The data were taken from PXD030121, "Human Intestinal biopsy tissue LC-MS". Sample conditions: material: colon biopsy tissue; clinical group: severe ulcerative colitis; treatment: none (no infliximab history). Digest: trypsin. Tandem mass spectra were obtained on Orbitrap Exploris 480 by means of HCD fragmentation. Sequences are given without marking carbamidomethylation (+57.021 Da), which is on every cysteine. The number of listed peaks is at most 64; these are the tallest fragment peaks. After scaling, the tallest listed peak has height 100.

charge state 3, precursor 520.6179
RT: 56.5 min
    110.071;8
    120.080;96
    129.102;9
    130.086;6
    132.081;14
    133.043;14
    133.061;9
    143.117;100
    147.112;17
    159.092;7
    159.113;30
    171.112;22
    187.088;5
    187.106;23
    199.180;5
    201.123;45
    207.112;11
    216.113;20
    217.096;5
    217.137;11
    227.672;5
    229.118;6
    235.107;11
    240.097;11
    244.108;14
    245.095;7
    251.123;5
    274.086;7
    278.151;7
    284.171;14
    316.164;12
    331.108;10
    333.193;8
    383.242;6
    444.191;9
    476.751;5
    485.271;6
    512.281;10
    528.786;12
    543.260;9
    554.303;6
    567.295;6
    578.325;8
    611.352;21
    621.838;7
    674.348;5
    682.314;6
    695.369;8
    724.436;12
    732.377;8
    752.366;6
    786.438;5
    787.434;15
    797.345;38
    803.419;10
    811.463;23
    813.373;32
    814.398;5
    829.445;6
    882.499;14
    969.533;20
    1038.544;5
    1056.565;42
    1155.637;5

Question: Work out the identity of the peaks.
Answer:
y_1 +K	147.112
y_2 +H	284.171
y_3 +V	383.242
y_4 +E	512.281
y_5 +V	611.352
y_6 +L	724.436
y_7 +S	811.463
y_8 +A	882.499
y_9 +S	969.533
y_9^2	485.271
y_10 +S	1056.565
y_10^2	528.786
y_11 +V	1155.637
y_11^2	578.325
y_12^2 +S	621.838
y_13^2 +F	695.369
b_2 +GI	171.112
y_1-H2O	129.102
y_1-NH3	130.086
y_9-NH3^2	476.751
y_10-H2O	1038.544
a_2	143.117
internal SV-CO	159.113
internal SV	187.106
internal SL	201.123
internal FS-CO	207.112
internal FS-H2O	217.096
internal VE	229.118
internal FS	235.107
imm H	110.071
imm F	120.080

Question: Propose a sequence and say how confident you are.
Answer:
- GIFSVSSASLVEVHK (99%)

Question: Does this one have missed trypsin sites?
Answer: Missed sites: 0.

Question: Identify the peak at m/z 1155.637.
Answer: The ion y_11 gives the peak at m/z 1155.637; it corresponds to the last 11 residues (VSSASLVEVHK), charge 1+.